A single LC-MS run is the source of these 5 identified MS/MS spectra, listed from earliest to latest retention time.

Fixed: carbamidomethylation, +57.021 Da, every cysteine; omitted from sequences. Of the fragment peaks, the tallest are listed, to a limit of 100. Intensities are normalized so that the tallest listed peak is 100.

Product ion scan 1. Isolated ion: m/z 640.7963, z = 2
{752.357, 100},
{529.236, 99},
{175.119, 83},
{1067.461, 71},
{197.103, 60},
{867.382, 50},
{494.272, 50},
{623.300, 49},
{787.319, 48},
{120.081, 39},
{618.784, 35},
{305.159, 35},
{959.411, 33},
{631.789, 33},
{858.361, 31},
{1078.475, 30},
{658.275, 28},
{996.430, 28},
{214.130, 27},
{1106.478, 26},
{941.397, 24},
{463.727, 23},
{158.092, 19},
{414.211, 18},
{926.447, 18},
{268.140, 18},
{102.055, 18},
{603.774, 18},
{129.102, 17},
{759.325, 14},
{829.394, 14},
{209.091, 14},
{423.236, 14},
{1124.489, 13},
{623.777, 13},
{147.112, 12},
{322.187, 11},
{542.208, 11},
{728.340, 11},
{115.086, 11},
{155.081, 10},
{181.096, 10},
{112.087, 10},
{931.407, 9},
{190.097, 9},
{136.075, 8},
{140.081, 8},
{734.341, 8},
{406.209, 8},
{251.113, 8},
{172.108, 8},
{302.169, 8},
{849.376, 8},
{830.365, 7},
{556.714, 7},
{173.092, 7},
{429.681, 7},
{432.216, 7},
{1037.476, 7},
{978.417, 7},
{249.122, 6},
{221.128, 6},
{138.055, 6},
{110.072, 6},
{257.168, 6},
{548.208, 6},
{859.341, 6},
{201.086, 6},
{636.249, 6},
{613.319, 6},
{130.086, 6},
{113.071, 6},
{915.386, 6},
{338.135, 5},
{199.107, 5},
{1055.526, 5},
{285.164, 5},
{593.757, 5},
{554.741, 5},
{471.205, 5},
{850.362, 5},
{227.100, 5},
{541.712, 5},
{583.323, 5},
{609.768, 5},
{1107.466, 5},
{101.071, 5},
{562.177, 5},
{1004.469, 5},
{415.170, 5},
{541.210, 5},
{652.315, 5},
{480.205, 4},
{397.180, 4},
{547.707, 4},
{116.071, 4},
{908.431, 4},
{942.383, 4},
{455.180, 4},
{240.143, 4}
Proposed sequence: GRAEDEEATFR - 99%
Modifications: none; Share of listed intensity explained: 71%; Protein's organism: Mus musculus
Matched peaks:
  175.12 y1
  322.19 y2
  423.24 y3
  494.27 y4
  752.36 y6
  867.38 y7
  996.43 y8
  1067.46 y9
  214.13 b2
  285.16 b3
  414.21 b4
  529.24 b5
  658.28 b6
  787.32 b7
  858.36 b8
  429.68 b8 2+
  959.41 b9
  480.21 b9 2+
  1106.48 b10
  158.09 y1-NH3
  305.16 y2-NH3
  406.21 y3-NH3
  734.34 y6-H2O
  849.38 y7-H2O
  850.36 y7-NH3
  978.42 y8-H2O
  603.77 y10-NH3 2+
  197.10 b2-NH3
  268.14 b3-NH3
  397.18 b4-NH3
  941.40 b9-H2O
  942.38 b9-NH3
  471.21 b9-H2O 2+
  257.17 a3
  759.33 a7
  830.37 a8
  931.41 a9
  1078.48 a10
  631.79 precursor-H2O 2+
  155.08 int AT-H2O
  173.09 int AT
  201.09 int AE
  221.13 int TF-CO
  249.12 int TF
  102.06 imm(E)
  112.09 imm(R-NH3)
  120.08 imm(F)
Likely interfering peptide: EPEPTDTTTYK (2+), giving y1 147.11, b2 227.10, y5 613.32, y6 728.34, y7 829.39, y8 926.45

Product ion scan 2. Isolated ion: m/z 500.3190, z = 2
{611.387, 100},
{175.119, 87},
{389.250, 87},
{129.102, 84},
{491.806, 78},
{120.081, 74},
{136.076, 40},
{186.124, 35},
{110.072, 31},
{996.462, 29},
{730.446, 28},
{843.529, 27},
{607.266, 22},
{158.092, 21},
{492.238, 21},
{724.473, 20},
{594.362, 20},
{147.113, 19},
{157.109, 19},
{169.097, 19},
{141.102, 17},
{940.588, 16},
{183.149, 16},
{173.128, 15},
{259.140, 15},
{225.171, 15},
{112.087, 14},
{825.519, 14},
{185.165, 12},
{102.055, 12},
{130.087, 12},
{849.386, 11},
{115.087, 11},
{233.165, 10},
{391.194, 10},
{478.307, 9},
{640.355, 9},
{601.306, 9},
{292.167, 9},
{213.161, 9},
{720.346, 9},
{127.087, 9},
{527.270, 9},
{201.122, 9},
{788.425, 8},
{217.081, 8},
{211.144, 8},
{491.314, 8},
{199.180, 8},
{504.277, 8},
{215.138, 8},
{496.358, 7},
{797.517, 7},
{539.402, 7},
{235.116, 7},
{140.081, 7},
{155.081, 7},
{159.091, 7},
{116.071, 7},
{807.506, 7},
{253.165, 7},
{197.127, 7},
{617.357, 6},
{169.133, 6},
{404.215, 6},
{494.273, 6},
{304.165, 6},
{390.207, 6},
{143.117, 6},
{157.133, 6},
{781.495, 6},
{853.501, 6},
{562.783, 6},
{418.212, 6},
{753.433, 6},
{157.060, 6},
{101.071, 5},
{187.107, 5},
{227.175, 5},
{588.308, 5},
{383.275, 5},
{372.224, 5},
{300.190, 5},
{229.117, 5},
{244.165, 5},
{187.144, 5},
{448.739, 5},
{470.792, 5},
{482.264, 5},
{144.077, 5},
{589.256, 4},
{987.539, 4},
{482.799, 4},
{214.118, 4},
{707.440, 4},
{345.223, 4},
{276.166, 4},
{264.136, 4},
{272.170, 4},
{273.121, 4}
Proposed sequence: RILIDLTR - 99%
Modifications: none; Share of listed intensity explained: 40%; Protein's organism: Mus musculus
Matched peaks:
  175.12 y1
  276.17 y2
  389.25 y3
  504.28 y4
  617.36 y5
  730.45 y6
  843.53 y7
  383.28 b3
  496.36 b4
  611.39 b5
  724.47 b6
  825.52 b7
  157.11 y1-H2O
  158.09 y1-NH3
  259.14 y2-NH3
  372.22 y3-NH3
  253.17 b2-NH3
  594.36 b5-NH3
  707.44 b6-NH3
  807.51 b7-H2O
  491.31 precursor-H2O 2+
  491.81 precursor-NH3 2+
  112.09 imm(R-NH3)
Likely interfering peptide: NVYKFELDTSER (3+), giving b2 214.12, y3 391.19, y4 492.24, y5 607.27, y8 996.46

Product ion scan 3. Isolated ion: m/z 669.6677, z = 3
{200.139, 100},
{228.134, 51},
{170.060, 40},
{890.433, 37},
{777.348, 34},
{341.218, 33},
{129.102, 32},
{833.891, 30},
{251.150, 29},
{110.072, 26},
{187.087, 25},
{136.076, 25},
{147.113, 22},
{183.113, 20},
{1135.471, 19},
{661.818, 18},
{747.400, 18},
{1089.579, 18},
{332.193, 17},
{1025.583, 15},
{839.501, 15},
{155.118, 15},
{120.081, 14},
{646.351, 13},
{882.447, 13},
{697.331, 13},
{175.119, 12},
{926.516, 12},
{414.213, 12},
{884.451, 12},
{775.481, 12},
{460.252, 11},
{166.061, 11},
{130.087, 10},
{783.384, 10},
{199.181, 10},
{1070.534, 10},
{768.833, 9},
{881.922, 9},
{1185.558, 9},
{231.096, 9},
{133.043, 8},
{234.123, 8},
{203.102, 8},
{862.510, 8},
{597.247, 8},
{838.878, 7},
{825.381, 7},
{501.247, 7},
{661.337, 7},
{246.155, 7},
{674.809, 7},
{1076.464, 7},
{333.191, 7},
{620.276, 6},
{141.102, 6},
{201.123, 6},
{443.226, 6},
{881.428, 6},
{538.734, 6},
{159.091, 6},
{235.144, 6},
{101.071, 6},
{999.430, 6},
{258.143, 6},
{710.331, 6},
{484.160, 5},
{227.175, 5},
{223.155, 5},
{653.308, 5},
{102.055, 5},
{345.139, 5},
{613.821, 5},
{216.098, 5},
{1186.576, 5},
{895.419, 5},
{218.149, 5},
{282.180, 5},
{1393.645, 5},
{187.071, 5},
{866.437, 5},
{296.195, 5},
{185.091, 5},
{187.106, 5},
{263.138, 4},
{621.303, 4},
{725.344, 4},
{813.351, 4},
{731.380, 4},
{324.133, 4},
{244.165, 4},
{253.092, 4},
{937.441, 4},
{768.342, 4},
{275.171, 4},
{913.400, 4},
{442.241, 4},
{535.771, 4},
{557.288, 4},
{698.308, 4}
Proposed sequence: NLLLCAHDWHTSVQGQK - 99%
Modifications: only the fixed ones; Share of listed intensity explained: 53%; Protein's organism: Mus musculus
Matched peaks:
  147.11 y1
  275.17 y2
  332.19 y3
  460.25 y4
  646.35 y6
  747.40 y7
  884.45 y8
  1070.53 y9
  535.77 y9 2+
  1185.56 y10
  661.82 y11 2+
  1393.65 y12
  697.33 y12 2+
  777.35 y13 2+
  833.89 y14 2+
  890.43 y15 2+
  228.13 b2
  341.22 b3
  129.10 y1-H2O
  130.09 y1-NH3
  258.14 y2-NH3
  442.24 y4-H2O
  443.23 y4-NH3
  866.44 y8-H2O
  653.31 y11-NH3 2+
  768.34 y13-H2O 2+
  768.83 y13-NH3 2+
  825.38 y14-NH3 2+
  881.43 y15-H2O 2+
  881.92 y15-NH3 2+
  200.14 a2
  187.11 int SV
  199.18 int LL-CO
  227.18 int LL
  253.09 int HD
  484.16 int CAHD
  101.07 imm(Q)
  110.07 imm(H)
  133.04 imm(C(cam))
  159.09 imm(W)
Likely interfering peptide: IHYSPPLPM(+15.99)LR (2+), giving y1 175.12, b2 251.15, b3 414.21, b4 501.25, y8 926.52, y9 1089.58

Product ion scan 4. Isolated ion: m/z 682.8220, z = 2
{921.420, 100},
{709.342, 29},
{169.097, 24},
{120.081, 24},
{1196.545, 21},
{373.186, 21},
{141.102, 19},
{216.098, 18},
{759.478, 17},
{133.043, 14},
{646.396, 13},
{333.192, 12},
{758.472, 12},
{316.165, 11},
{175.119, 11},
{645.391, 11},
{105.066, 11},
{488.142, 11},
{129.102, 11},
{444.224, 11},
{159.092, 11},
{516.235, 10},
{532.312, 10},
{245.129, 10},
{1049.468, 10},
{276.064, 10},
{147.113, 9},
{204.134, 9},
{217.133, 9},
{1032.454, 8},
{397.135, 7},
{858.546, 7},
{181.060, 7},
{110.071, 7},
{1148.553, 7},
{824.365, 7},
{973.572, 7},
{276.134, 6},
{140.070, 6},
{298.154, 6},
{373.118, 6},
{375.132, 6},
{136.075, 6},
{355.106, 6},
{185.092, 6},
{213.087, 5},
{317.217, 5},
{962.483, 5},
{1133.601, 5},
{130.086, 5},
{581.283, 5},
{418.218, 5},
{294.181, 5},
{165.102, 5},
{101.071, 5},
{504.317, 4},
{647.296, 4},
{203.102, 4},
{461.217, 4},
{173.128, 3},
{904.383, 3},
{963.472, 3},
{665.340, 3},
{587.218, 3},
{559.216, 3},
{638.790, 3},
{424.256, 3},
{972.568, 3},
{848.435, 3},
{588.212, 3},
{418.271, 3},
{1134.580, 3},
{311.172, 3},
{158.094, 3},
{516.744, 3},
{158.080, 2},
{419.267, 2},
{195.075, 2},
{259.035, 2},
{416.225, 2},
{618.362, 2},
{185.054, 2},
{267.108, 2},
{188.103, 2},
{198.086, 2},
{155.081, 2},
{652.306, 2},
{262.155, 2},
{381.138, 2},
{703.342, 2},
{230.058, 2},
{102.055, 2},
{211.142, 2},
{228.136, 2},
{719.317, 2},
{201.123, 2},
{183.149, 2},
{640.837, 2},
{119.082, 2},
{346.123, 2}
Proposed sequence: APFQPDGAYGWR - 99%
Modifications: none; Share of listed intensity explained: 52%; Protein's organism: Mus musculus
Matched peaks:
  175.12 y1
  418.22 y3
  581.28 y4
  709.34 y6
  824.37 y7
  921.42 y8
  461.22 y8 2+
  1049.47 y9
  1196.55 y10
  647.30 y11 2+
  169.10 b2
  316.17 b3
  444.22 b4
  158.09 y1-NH3
  904.38 y8-NH3
  1032.45 y9-NH3
  516.24 y9-H2O 2+
  638.79 y11-NH3 2+
  298.15 b3-H2O
  141.10 a2
  416.23 a4
  185.09 int PD-CO
  213.09 int PD
  217.13 int PF-CO
  245.13 int PF
  276.13 int FQ
  373.19 int PFQ
  101.07 imm(Q)
  120.08 imm(F)
  136.08 imm(Y)
  159.09 imm(W)
Likely interfering peptide: ETCDVIINTLGK (2+), giving y1 147.11, y2 204.13, y3 317.22, y5 532.31, y6 645.39, y7 758.47, y9 972.57

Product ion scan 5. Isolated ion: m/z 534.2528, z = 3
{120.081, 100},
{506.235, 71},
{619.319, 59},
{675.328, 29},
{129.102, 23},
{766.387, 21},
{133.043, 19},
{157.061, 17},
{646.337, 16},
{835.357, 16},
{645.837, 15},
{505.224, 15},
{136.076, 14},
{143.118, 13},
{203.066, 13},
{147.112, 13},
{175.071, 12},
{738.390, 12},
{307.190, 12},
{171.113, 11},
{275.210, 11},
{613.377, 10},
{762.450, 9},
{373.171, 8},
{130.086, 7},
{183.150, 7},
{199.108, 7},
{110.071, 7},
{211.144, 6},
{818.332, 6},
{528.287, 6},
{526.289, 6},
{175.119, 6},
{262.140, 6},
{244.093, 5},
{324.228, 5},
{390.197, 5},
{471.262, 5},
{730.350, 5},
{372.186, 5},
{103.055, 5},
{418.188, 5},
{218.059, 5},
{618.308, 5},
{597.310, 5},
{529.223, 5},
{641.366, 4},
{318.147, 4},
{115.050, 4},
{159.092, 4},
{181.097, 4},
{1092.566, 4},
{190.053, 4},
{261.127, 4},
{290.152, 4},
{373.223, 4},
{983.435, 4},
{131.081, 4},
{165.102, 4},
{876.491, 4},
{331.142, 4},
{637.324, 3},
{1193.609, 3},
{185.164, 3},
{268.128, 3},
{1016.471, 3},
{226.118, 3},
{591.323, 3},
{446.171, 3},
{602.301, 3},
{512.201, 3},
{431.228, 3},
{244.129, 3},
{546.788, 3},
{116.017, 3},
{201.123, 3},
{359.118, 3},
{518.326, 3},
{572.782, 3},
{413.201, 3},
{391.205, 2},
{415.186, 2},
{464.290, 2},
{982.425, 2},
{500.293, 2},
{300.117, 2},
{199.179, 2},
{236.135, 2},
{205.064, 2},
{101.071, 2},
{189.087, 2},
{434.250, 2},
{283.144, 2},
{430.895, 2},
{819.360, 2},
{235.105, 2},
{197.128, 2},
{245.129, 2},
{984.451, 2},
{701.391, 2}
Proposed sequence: RAYDLFCGLDQDK - 99%
Modifications: only the fixed ones; Share of listed intensity explained: 61%; Protein's organism: Mus musculus
Matched peaks:
  147.11 y1
  262.14 y2
  390.20 y3
  505.22 y4
  618.31 y5
  675.33 y6
  835.36 y7
  418.19 y7 2+
  982.43 y8
  391.21 b3
  506.24 b4
  619.32 b5
  766.39 b6
  983.44 b8
  129.10 y1-H2O
  130.09 y1-NH3
  244.13 y2-H2O
  372.19 y3-H2O
  373.17 y3-NH3
  818.33 y7-NH3
  591.32 a5
  738.39 a6
  143.12 int GL-CO
  171.11 int GL
  218.06 int CG
  235.11 int AY
  244.09 int DQ
  331.14 int CGL
  359.12 int DQD
  446.17 int CGLD
  101.07 imm(Q)
  120.08 imm(F)
  133.04 imm(C(cam))
  136.08 imm(Y)

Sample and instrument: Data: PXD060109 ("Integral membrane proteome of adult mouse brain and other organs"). The sample comes from Mus musculus. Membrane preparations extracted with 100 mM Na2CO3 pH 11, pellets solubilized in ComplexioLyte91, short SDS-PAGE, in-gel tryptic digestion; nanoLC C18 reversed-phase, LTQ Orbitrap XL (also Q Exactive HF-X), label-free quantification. enzyme=trypsin.